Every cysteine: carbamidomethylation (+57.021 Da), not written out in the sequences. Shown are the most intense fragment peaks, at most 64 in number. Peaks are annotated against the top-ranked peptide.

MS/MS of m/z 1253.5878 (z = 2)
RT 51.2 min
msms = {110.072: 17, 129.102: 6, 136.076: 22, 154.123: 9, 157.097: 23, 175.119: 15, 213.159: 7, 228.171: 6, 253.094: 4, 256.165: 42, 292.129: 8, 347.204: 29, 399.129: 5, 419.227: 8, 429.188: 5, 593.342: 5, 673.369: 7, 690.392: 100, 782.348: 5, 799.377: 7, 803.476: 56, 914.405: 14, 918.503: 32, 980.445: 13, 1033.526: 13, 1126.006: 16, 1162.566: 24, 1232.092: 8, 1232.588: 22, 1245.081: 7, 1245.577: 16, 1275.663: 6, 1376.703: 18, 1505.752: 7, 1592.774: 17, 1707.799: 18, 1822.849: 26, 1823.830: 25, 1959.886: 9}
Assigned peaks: 175.12: y1 +R, 347.20: y3 +AT, 593.34: y5 +FV, 690.39: y6 +P, 803.48: y7 +I, 918.50: y8 +D, 1033.53: y9 +D, 1162.57: y10 +E, 1275.66: y11 +I, 1376.70: y12 +T, 1505.75: y13 +E, 1592.77: y14 +S, 1707.80: y15 +D, 1822.85: y16 +D, 1959.89: y17 +H, 980.45: y17^2, 1126.01: y19^2 +YQ, 157.10: b1 +(+43.01)-L, 256.17: b2 +V, 419.23: b3 +Y, 799.38: b6 +QHD, 914.41: b7 +D, 673.37: y6-NH3, 782.35: b6-NH3, 129.10: a1, 228.17: a2, 1245.08: precursor-NH3^2, 253.09: internal HD, 292.13: internal YQ, 429.19: internal YQH, 110.07: immonium H, 136.08: immonium Y, 1245.58: precursor-NH3^2 iso1
ID: (+43.01)-LVYQHDDSETIEDDIPFVATR
Match confidence: very likely
Alternatives: none in contention
Modified residues: carbamylation on the N-terminus | Chemical formula: C109H164N28O40 | Calculated mass: 2505.1660 Da | Precursor error: -2.0 ppm | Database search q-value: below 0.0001 | Source protein: Chondroitin sulfate proteoglycan 4 (Cspg4, Q8VHY0) | Organism: Mus musculus | Precursor neutral mass: 2505.161 Da

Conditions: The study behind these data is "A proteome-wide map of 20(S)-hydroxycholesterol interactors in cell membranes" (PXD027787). Derived from Mus musculus. Experimental condition: strain: NIH3T3; material: cell lysate; extract: biotinylated 20(S)-hydroxycholesterol probe pulldown. Proteolysis: trypsin. Peptides were fragmented with HCD.